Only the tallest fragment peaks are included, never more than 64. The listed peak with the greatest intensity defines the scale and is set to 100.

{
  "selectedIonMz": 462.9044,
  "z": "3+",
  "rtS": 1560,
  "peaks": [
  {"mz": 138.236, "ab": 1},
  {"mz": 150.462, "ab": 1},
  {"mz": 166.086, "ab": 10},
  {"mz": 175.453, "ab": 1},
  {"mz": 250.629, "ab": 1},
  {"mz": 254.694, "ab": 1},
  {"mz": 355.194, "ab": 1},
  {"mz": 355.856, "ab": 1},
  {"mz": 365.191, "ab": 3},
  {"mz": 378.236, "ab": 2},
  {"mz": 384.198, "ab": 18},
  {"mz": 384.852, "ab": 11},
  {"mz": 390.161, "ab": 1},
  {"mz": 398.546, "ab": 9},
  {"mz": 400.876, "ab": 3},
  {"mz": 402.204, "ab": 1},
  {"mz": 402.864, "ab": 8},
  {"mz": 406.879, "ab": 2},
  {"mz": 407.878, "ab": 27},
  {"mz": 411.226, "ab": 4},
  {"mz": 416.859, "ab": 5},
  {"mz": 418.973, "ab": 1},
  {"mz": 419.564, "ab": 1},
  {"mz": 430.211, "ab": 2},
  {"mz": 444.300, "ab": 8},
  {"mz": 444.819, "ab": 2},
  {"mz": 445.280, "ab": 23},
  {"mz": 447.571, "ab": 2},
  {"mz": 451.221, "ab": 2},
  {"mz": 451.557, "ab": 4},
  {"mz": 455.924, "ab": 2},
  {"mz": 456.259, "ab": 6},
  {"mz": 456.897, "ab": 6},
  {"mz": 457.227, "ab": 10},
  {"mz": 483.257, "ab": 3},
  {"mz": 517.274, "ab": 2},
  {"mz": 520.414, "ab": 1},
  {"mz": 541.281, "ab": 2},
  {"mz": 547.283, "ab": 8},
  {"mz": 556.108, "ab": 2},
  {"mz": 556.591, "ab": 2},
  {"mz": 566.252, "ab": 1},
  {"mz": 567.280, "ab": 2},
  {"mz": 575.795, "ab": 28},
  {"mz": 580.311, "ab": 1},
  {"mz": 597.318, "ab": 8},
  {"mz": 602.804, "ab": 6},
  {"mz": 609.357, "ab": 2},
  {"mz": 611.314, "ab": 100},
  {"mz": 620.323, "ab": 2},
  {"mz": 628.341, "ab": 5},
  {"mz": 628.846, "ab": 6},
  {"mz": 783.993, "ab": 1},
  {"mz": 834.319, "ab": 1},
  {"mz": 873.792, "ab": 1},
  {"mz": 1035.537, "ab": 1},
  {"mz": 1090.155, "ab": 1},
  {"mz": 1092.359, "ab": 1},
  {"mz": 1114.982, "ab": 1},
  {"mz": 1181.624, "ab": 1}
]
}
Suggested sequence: VRGGGTHRSGQGAF (90%)
Modified residues: none
Molecular formula: C57H91N23O18
Theoretical neutral mass: 1385.6912 Da
Mass error: +0.1 ppm
Bonds covered: 6 of 13
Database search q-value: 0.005
Protein's organism: Homo sapiens
Observed mass: 1385.691 Da
Order not shown by the fragments: V1-T6, H7-R8, S9-G10
Assigned peaks:
166.086 y1
566.252 y6
430.211 y8 2+
411.226 b8 2+
483.257 b10 2+
547.283 b11 2+
575.795 b12 2+
611.314 b13 2+
567.280 b12-NH3 2+
602.804 b13-NH3 2+
456.897 precursor-H2O 3+
457.227 precursor-NH3 3+

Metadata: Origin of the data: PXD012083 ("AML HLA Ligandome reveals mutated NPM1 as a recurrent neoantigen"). The sample comes from Homo sapiens. Sample conditions: material: peripheral blood mononuclear cells; clinical group: acute myeloid leukemia; extract: HLA-bound peptides (immunoprecipitation). The peptides under study were measured in the absence of a protease digestion step. Fragmentation | CID.